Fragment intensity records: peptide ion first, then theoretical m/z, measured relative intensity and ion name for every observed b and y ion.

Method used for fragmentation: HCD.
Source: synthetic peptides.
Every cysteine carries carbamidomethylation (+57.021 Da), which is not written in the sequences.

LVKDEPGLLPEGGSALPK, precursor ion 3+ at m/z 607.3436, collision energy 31
	147.113 : 274 <y(1)+>
	213.160 : 285 <b(2)+>
	244.166 : 1660 <y(2)+>
	341.255 : 36 <b(3)+>
	341.692 : 52 <b(6)++>
	357.250 : 182 <y(3)+>
	370.203 : 138 <b(7)++>
	426.745 : 864 <b(8)++>
	428.232 : 10000 <y(9)++>
	456.282 : 149 <b(4)+>
	483.287 : 215 <b(9)++>
	484.774 : 613 <y(10)++>
	515.319 : 35 <y(5)+>
	572.340 : 249 <y(6)+>
	585.324 : 490 <b(5)+>
	629.362 : 1711 <y(7)+>
	739.398 : 1255 <b(7)+>
	740.388 : 542 <y(15)++>
	758.404 : 1033 <y(8)+>
	804.436 : 92 <y(16)++>
	852.483 : 3325 <b(8)+>
	855.457 : 5264 <y(9)+>
	965.567 : 1242 <b(9)+>
	968.541 : 158 <y(10)+>

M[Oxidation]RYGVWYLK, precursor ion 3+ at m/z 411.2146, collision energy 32
	147.113 : 8057 <y(1)+>
	152.576 : 78 <b(2)++>
	212.134 : 173 <y(3)++>
	234.107 : 398 <b(3)++>
	260.197 : 7544 <y(2)+>
	262.618 : 438 <b(4)++>
	304.144 : 1208 <b(2)+>
	305.173 : 274 <y(4)++>
	405.192 : 1449 <b(6)++>
	423.260 : 5918 <y(3)+>
	467.207 : 976 <b(3)+>
	524.229 : 10000 <b(4)+>
	542.801 : 167 <y(8)++>
	609.340 : 5327 <y(4)+>
	623.297 : 3850 <b(5)+>
	708.408 : 218 <y(5)+>
	765.429 : 152 <y(6)+>
	809.376 : 344 <b(6)+>

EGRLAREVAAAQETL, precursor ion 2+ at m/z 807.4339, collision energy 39
	132.102 : 5015 <y(1)+>
	187.071 : 260 <b(2)+>
	233.150 : 8892 <y(2)+>
	343.172 : 5479 <b(3)+>
	362.192 : 567 <y(3)+>
	406.722 : 4446 <b(7)++>
	456.257 : 2610 <b(4)+>
	490.251 : 338 <y(4)+>
	491.775 : 3301 <b(9)++>
	527.294 : 6997 <b(5)+>
	562.812 : 5103 <b(11)++>
	626.841 : 10000 <b(12)++>
	636.351 : 323 <y(12)++>
	683.395 : 1785 <b(6)+>
	691.363 : 8374 <b(13)++>
	714.402 : 321 <y(13)++>
	741.887 : 3984 <b(14)++>
	742.913 : 5908 <y(14)++>
	812.437 : 399 <b(7)+>
	911.506 : 486 <b(8)+>
	982.543 : 753 <b(9)+>
	1053.580 : 1476 <b(10)+>
	1087.574 : 337 <y(10)+>
	1124.617 : 1661 <b(11)+>
	1158.611 : 1870 <y(11)+>
	1252.676 : 565 <b(12)+>
	1271.695 : 2546 <y(12)+>
	1381.718 : 415 <b(13)+>

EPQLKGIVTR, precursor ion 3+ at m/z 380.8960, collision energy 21
	175.119 : 514 <y(1)+>
	188.121 : 1530 <y(3)++>
	227.103 : 36 <b(2)+>
	244.663 : 187 <y(4)++>
	276.167 : 3206 <y(2)+>
	337.221 : 3899 <y(6)++>
	375.235 : 10000 <y(3)+>
	393.763 : 3564 <y(7)++>
	457.793 : 1262 <y(8)++>
	488.319 : 542 <y(4)+>
	506.319 : 274 <y(9)++>
	545.341 : 2891 <y(5)+>
	673.436 : 140 <y(6)+>

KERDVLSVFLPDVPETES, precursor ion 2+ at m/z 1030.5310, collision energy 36
	106.050 : 70 <y(1)+>
	235.092 : 178 <y(2)+>
	336.140 : 1641 <y(3)+>
	414.246 : 232 <b(3)+>
	465.183 : 234 <y(4)+>
	529.273 : 535 <b(4)+>
	537.801 : 948 <b(9)++>
	562.235 : 10000 <y(5)+>
	594.343 : 897 <b(10)++>
	628.341 : 371 <b(5)+>
	661.304 : 818 <y(6)+>
	700.383 : 563 <b(12)++>
	741.425 : 662 <b(6)+>
	749.917 : 163 <b(13)++>
	828.457 : 432 <b(7)+>
	862.965 : 80 <b(15)++>
	873.384 : 1670 <y(8)+>
	927.526 : 1085 <b(8)+>
	986.468 : 235 <y(9)+>
	1074.594 : 1929 <b(9)+>
	1187.678 : 3628 <b(10)+>
	1284.731 : 62 <b(11)+>
	1399.758 : 2202 <b(12)+>
	1498.826 : 459 <b(13)+>

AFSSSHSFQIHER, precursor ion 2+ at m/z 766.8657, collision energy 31
	175.119 : 7173 <y(1)+>
	441.220 : 2463 <y(3)+>
	527.265 : 2556 <y(8)++>
	614.297 : 1454 <y(10)++>
	617.268 : 1550 <b(6)+>
	657.813 : 4775 <y(11)++>
	731.347 : 1893 <y(12)++>
	829.432 : 4744 <y(6)+>
	916.464 : 10000 <y(7)+>
	1053.522 : 1631 <y(8)+>
	1140.554 : 1898 <y(9)+>
	1314.619 : 1992 <y(11)+>

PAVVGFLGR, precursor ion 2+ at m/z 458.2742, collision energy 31
	169.097 : 10000 <b(2)+>
	175.119 : 1195 <y(1)+>
	232.140 : 294 <y(2)+>
	268.166 : 6299 <b(3)+>
	324.695 : 110 <y(6)++>
	345.224 : 397 <y(3)+>
	367.234 : 916 <b(4)+>
	424.255 : 175 <b(5)+>
	492.293 : 977 <y(4)+>
	549.314 : 8638 <y(5)+>
	648.383 : 8779 <y(6)+>
	747.451 : 6992 <y(7)+>
	818.488 : 4717 <y(8)+>

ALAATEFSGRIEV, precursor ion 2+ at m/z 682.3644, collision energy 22
	118.086 : 429 <y(1)+>
	185.128 : 5337 <b(2)+>
	247.129 : 2710 <y(2)+>
	256.166 : 6890 <b(3)+>
	327.203 : 5044 <b(4)+>
	360.213 : 1877 <y(3)+>
	428.250 : 2690 <b(5)+>
	468.743 : 63 <y(8)++>
	502.762 : 3269 <b(10)++>
	516.314 : 773 <y(4)+>
	519.267 : 676 <y(9)++>
	554.785 : 574 <y(10)++>
	557.293 : 3154 <b(6)+>
	559.304 : 1899 <b(11)++>
	573.336 : 3967 <y(5)+>
	590.304 : 2367 <y(11)++>
	623.825 : 10000 <b(12)++>
	646.846 : 404 <y(12)++>
	660.367 : 5537 <y(6)+>
	704.361 : 1531 <b(7)+>
	791.393 : 1166 <b(8)+>
	807.436 : 6758 <y(7)+>
	848.415 : 167 <b(9)+>
	936.479 : 4182 <y(8)+>
	1004.516 : 2184 <b(10)+>
	1037.526 : 5659 <y(9)+>
	1108.563 : 2646 <y(10)+>
	1117.600 : 3145 <b(11)+>
	1179.600 : 2646 <y(11)+>
	1246.643 : 389 <b(12)+>

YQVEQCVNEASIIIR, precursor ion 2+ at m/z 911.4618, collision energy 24
	175.119 : 1447 <y(1)+>
	288.203 : 1953 <y(2)+>
	292.129 : 10000 <b(2)+>
	391.198 : 3250 <b(3)+>
	401.287 : 3435 <y(3)+>
	514.371 : 1105 <y(4)+>
	520.240 : 1869 <b(4)+>
	601.403 : 2183 <y(5)+>
	648.299 : 1219 <b(5)+>
	651.845 : 1088 <y(11)++>
	672.440 : 2236 <y(6)+>
	716.367 : 439 <y(12)++>
	765.901 : 2134 <y(13)++>
	801.483 : 1332 <y(7)+>
	808.329 : 1028 <b(6)+>
	829.930 : 432 <y(14)++>
	907.398 : 904 <b(7)+>
	915.526 : 4883 <y(8)+>
	1014.594 : 2783 <y(9)+>
	1021.441 : 312 <b(8)+>
	1150.483 : 556 <b(9)+>
	1174.625 : 5024 <y(10)+>
	1221.521 : 588 <b(10)+>
	1302.683 : 4153 <y(11)+>
	1308.552 : 294 <b(11)+>
	1421.637 : 415 <b(12)+>
	1431.726 : 5356 <y(12)+>
	1530.794 : 4021 <y(13)+>
	1534.721 : 294 <b(13)+>
	1647.805 : 219 <b(14)+>

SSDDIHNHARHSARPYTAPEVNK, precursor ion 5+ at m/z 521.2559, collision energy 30
	147.113 : 7207 <y(1)+>
	175.071 : 7715 <b(2)+>
	261.156 : 4719 <y(2)+>
	293.663 : 3140 <y(5)++>
	360.224 : 3242 <y(3)+>
	405.125 : 1361 <b(4)+>
	586.320 : 3748 <y(5)+>
	650.001 : 8296 <y(17)+++>
	672.984 : 6475 <b(18)+++>
	695.688 : 10000 <y(18)+++>
	733.382 : 2169 <y(19)+++>
	735.378 : 2566 <y(13)++>
	748.349 : 2727 <b(20)+++>

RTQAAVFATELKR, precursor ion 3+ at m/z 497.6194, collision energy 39
	175.119 : 4111 <y(1)+>
	193.611 : 373 <b(3)++>
	208.653 : 93 <y(3)++>
	229.130 : 807 <b(4)++>
	258.156 : 420 <b(2)+>
	264.648 : 893 <b(5)++>
	273.174 : 100 <y(4)++>
	303.214 : 951 <y(2)+>
	314.182 : 155 <b(6)++>
	323.698 : 1057 <y(5)++>
	359.216 : 511 <y(6)++>
	386.215 : 2173 <b(3)+>
	387.716 : 93 <b(7)++>
	416.298 : 2888 <y(3)+>
	432.751 : 297 <y(7)++>
	457.252 : 5669 <b(4)+>
	482.285 : 61 <y(8)++>
	528.289 : 10000 <b(5)+>
	545.341 : 2484 <y(4)+>
	627.357 : 8057 <b(6)+>
	646.388 : 5430 <y(5)+>
	717.425 : 5142 <y(6)+>
	774.426 : 1804 <b(7)+>
	845.463 : 434 <b(8)+>
	864.494 : 3333 <y(7)+>
	946.510 : 99 <b(9)+>
	963.562 : 487 <y(8)+>
	1034.599 : 111 <y(9)+>
	1075.553 : 86 <b(10)+>

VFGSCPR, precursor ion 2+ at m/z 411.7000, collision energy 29
	175.119 : 281 <y(1)+>
	247.144 : 590 <b(2)+>
	260.121 : 24 <y(4)++>
	272.172 : 392 <y(2)+>
	304.166 : 116 <b(3)+>
	362.166 : 223 <y(6)++>
	432.202 : 256 <y(3)+>
	519.234 : 770 <y(4)+>
	576.256 : 10000 <y(5)+>
	723.324 : 4026 <y(6)+>